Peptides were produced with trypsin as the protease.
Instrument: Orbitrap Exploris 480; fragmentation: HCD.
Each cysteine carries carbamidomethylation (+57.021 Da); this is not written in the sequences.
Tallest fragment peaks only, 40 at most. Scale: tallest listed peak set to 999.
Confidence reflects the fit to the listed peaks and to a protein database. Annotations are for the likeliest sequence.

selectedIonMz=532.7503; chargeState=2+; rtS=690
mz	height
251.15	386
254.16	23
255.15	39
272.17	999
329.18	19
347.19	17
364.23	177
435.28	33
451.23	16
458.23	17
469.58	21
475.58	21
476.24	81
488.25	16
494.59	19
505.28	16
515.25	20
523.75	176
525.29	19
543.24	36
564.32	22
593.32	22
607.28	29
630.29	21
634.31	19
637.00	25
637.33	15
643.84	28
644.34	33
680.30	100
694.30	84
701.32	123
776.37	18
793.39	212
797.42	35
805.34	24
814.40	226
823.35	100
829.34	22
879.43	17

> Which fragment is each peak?
- 347.19: y3
- 476.24: y4
- 607.28: y5
- 694.30: y6
- 823.35: y7
- 458.23: b4
- 329.18: y3-H2O
- 805.34: y7-H2O
- 829.34: b7-H2O
- 523.75: precursor-H2O²⁺

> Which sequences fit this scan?
- QIESMEEAK (confident, 99%)
Another precursor seems to contribute: LHLAENDPR (2+, m/z 532.78): b2 251.15, y2 272.17, b3 364.23, b4 435.28, b5 564.32, y5 630.29, y6 701.32, b7 793.39, y7 814.40